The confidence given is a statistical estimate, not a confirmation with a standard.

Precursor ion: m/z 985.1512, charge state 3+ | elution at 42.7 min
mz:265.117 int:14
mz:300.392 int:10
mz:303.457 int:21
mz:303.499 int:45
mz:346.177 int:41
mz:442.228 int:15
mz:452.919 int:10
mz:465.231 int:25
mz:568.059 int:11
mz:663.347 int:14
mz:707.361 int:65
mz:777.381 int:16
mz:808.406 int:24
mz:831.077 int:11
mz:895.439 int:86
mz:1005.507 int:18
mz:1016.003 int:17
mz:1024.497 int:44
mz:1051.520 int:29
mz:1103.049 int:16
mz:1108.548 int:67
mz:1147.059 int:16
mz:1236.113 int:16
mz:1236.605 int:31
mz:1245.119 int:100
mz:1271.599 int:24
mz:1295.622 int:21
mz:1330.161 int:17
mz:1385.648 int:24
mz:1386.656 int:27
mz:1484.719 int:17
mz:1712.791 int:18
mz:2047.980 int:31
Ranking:
1. VTYTPTSGVPHTVEVNYGGVSTPNSPHR (fairly high)
Modified residues: none
Error: -1.6 ppm
Bonds covered: 12 of 27
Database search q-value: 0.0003
Stretches of unproven order: V1-Y3, P5-T6, S7-V9, P10-E14, G19-V20, P23-R28
Fragment matches:
mz:265.117 int:14 annotation:internal TY
mz:300.392 int:10 annotation:?
mz:303.457 int:21 annotation:?
mz:303.499 int:45 annotation:?
mz:346.177 int:41 annotation:b3-H2O
mz:442.228 int:15 annotation:internal VEVN
mz:452.919 int:10 annotation:?
mz:465.231 int:25 annotation:b4
mz:568.059 int:11 annotation:?
mz:663.347 int:14 annotation:b6
mz:707.361 int:65 annotation:y6
mz:777.381 int:16 annotation:?
mz:808.406 int:24 annotation:y7
mz:831.077 int:11 annotation:?
mz:895.439 int:86 annotation:y8
mz:1005.507 int:18 annotation:?
mz:1016.003 int:17 annotation:y19-NH3 2+
mz:1024.497 int:44 annotation:y19 2+
mz:1051.520 int:29 annotation:y10
mz:1103.049 int:16 annotation:?
mz:1108.548 int:67 annotation:y11
mz:1147.059 int:16 annotation:?
mz:1236.113 int:16 annotation:y24-H2O 2+
mz:1236.605 int:31 annotation:y24-NH3 2+
mz:1245.119 int:100 annotation:y24 2+
mz:1271.599 int:24 annotation:y12
mz:1295.622 int:21 annotation:y25 2+
mz:1330.161 int:17 annotation:?
mz:1385.648 int:24 annotation:y13
mz:1386.656 int:27 annotation:y13 isotope
mz:1484.719 int:17 annotation:y14
mz:1712.791 int:18 annotation:?
mz:2047.980 int:31 annotation:y19

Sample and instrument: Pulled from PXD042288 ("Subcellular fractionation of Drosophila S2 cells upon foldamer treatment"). Taxon: Drosophila melanogaster. Conditions of this sample: material: cultured cells; medium: Schneider's Drosophila medium; time: 48 h. The digestion used trypsin. Instrument and fragmentation method: Q Exactive HF, HCD.